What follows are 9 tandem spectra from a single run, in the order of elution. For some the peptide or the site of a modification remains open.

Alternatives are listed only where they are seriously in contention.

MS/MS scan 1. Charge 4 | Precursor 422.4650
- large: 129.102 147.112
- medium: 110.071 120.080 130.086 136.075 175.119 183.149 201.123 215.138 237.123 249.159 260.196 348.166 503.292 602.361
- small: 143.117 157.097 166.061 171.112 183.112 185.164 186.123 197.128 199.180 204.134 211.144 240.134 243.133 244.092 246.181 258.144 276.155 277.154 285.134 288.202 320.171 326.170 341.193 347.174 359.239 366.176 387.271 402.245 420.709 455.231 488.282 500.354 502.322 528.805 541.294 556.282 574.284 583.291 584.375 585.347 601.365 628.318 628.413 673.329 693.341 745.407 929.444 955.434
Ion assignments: y(1) = 147.112, y(2) = 204.134, y(3) = 341.193, y(4) = 455.231, y(5) = 556.282, y(6) = 693.341, y(6)²⁺ = 347.174, y(7)²⁺ = 420.709, y(8) = 955.434, y(10)²⁺ = 583.291, b(2) = 157.097, y(1)-NH3 = 130.086, y(2)-H2O = 186.123, y(10)-H2O²⁺ = 574.284, a(2) = 129.102, a(3) = 258.144, internal PLD = 326.170, internal EVH-H2O = 348.166, internal EVH = 366.176, immonium H = 110.071, immonium F = 120.080
Peptide: GVEVHPLDFHTNHGK (firm)

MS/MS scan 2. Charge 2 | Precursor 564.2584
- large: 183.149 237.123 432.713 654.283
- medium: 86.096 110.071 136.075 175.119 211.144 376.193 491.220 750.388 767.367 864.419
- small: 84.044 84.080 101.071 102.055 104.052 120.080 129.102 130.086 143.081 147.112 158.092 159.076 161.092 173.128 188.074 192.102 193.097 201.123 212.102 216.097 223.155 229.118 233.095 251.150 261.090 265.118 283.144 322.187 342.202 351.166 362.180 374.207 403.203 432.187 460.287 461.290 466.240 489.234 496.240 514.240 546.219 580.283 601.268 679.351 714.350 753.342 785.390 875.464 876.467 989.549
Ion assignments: y(1) = 147.112, y(4) = 496.240, y(7) = 753.342, b(2) = 261.090, y(1)-H2O = 129.102, y(1)-NH3 = 130.086, y(9)-H2O²⁺ = 489.234, a(2) = 233.095, immonium E-H2O = 84.044, immonium K-NH3 = 84.080, immonium L/I = 86.096, immonium E = 102.055, immonium M = 104.052, immonium Y = 136.075
Peptide: MEIAADGEYK as its M+1 isotope (speculative)

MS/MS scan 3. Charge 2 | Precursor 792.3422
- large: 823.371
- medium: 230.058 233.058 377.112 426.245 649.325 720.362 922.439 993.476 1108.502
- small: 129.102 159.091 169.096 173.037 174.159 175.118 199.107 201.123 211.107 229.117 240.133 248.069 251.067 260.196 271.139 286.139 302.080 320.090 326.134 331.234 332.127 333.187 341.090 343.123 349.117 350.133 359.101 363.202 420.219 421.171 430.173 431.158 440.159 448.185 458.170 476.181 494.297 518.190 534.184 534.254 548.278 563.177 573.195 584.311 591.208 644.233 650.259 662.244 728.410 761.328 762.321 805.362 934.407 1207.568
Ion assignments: y(1) = 175.118, y(3) = 333.187, y(4) = 420.219, y(5) = 548.278, y(6) = 649.325, y(7) = 720.362, y(8) = 823.371, y(9) = 922.439, y(10) = 993.476, y(11) = 1108.502, y(12) = 1207.568, b(3) = 248.069, b(4) = 377.112, b(5) = 476.181, b(6) = 591.208, b(7) = 662.244, y(8)-H2O = 805.362, b(3)-H2O = 230.058, b(4)-H2O = 359.101, b(5)-H2O = 458.170, b(6)-H2O = 573.195, b(7)-H2O = 644.233, a(4) = 349.117, a(5) = 448.185, internal EV-CO = 201.123, internal EV-H2O = 211.107, internal EV = 229.117, internal CE = 233.058, internal VDA = 286.139, internal SCE-H2O = 302.080, internal SCE = 320.090, internal CEV = 332.127
Peptide: GSCEVDAVCATQSGTR (firm)

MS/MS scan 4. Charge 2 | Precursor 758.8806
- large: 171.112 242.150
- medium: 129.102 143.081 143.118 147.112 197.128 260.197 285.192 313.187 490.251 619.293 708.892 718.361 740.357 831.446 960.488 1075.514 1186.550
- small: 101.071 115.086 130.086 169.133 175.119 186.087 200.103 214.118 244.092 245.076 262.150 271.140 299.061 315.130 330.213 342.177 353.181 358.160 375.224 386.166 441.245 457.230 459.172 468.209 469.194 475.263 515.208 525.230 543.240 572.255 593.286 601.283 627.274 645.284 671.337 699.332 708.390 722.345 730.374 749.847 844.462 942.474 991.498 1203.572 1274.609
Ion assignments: y(1) = 147.112, y(2) = 260.197, y(3) = 375.224, y(4) = 490.251, y(5) = 619.293, y(6) = 718.361, y(7) = 831.446, y(8) = 960.488, y(9) = 1075.514, y(10) = 1203.572, y(11) = 1274.609, b(2) = 171.112, b(3) = 242.150, b(4) = 313.187, b(5) = 441.245, y(1)-H2O = 129.102, y(1)-NH3 = 130.086, y(5)-H2O = 601.283, y(8)-H2O = 942.474, y(10)-NH3 = 1186.550, y(10)-H2O²⁺ = 593.286, a(2) = 143.118, a(4) = 285.192, internal AA-CO = 115.086, internal AA = 143.081, internal AQ = 200.103, internal AAA = 214.118, internal QD = 244.092, internal DE = 245.076, internal AAQ = 271.140, internal AQD = 315.130, internal AAAQ = 342.177, internal DEL = 358.160, internal AAQD = 386.166, internal DELV = 457.230, internal VEDD = 459.172, immonium Q = 101.071
Peptide: VAAAQDELVEDDIK as its M+1 isotope (firm)

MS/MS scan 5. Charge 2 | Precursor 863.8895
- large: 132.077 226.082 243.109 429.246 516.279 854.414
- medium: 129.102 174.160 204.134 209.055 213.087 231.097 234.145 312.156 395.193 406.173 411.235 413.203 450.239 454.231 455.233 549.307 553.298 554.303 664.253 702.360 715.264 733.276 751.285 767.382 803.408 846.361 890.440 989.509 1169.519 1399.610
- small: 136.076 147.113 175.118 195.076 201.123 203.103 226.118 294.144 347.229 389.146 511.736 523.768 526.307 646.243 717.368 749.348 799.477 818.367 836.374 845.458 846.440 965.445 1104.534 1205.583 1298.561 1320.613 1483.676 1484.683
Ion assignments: y(1) = 147.113, y(2) = 204.134, y(4) = 429.246, y(5) = 516.279, y(6) = 702.360, y(7) = 803.408, y(8) = 890.440, y(9) = 989.509, y(10) = 1104.534, y(11) = 1205.583, y(12) = 1320.613, y(13) = 1483.676, b(2) = 243.109, b(3) = 406.173, y(1)-H2O = 129.102, y(4)-H2O = 411.235, b(2)-NH3 = 226.082, b(3)-NH3 = 389.146, immonium Y = 136.076, y(13) 13C = 1484.683
Peptide: NQYDTDVSTWSPQGK as its M+1 isotope (firm)

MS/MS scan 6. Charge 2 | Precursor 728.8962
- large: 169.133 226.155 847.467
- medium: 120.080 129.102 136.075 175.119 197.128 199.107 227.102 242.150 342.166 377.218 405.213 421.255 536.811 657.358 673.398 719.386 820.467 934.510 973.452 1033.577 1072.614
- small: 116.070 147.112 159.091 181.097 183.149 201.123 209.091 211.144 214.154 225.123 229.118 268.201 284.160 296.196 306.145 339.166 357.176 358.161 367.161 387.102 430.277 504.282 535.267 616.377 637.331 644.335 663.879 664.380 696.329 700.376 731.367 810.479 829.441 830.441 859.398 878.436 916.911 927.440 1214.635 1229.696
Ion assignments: y(1) = 175.119, y(4) = 430.277, y(6) = 616.377, y(7) = 673.398, y(8) = 820.467, y(9) = 934.510, y(10) = 1033.577, y(12) = 1229.696, y(13)²⁺ = 663.879, b(2) = 227.102, b(2)-H2O = 209.091, b(3)-H2O = 306.145, b(4)-H2O = 405.213, b(5)-H2O = 504.282, a(2) = 199.107, internal PVV = 296.196, immonium F = 120.080, y(13)²⁺ 13C = 664.380
Peptide: EPPVVNFGSVGVVR as its M+1 isotope (good)

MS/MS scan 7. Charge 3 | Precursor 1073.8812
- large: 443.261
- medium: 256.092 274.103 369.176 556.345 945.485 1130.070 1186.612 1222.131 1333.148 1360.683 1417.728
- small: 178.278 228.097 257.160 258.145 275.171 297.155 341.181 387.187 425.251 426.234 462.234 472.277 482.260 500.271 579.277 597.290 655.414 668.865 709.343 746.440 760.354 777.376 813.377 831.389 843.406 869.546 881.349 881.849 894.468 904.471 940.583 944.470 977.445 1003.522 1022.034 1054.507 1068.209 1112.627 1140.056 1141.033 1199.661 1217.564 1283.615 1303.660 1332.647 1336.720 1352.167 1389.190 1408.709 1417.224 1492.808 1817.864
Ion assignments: -
Peptide: unidentified

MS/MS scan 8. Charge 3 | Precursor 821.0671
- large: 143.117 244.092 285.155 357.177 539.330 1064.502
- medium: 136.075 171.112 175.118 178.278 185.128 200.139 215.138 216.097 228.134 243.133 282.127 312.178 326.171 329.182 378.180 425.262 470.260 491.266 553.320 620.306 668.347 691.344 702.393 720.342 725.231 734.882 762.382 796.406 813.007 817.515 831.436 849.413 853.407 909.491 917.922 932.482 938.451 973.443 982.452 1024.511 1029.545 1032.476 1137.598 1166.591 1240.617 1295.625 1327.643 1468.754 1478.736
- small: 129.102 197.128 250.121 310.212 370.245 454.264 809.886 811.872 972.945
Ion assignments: y(2) = 250.121, y(3) = 378.180, y(4) = 491.266, y(5) = 620.306, y(6) = 691.344, y(7) = 762.382, y(8) = 849.413, y(10) = 1064.502, b(2) = 244.092, b(3) = 357.177, b(4) = 470.260, y(1)-H2O = 129.102, a(2) = 216.097, a(3) = 329.182
Peptide: DQLILEGNDIDAVSQSAAEIQCK as its M+1 isotope (tentative); alternatively DQLILEGN[+0.9840]DIDAVSQSAAEIQCK (tentative)
Either deamidation, or the instrument picked a heavier isotope.

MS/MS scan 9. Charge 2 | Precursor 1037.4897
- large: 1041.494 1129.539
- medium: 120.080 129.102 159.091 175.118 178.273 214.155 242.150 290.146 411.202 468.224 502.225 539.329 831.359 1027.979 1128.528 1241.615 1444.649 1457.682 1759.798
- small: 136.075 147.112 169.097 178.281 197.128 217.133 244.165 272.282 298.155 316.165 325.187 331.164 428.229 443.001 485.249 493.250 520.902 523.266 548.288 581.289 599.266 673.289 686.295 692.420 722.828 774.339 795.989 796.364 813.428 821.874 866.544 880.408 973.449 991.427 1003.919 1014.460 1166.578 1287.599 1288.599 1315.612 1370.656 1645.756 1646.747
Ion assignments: y(1) = 175.118, y(2) = 290.146, y(4) = 502.225, y(6) = 673.289, y(7) = 774.339, y(8) = 831.359, y(10) = 1041.494, y(11) = 1128.528, y(12) = 1241.615, y(13) = 1370.656, y(16) = 1645.756, b(2) = 242.150, b(3) = 428.229, b(4) = 485.249, b(10) = 1129.539, b(3)-NH3 = 411.202, b(4)-NH3 = 468.224, b(5)-NH3 = 599.266, b(6)-NH3 = 686.295, b(9)-H2O = 1014.460, a(2) = 214.155, prec-H2O²⁺ = 1027.979, immonium W = 159.091, y(16) 13C = 1646.747
Peptide: QLWGMSELSPLGTGNPDDR as its M+1 isotope (firm)

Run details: Sample conditions: organism: Aurantiochytrium limacinum; strain: ATCC MYA-1381. Digestion enzyme: trypsin. Note that the data were acquired on Orbitrap Fusion Lumos with HCD fragmentation.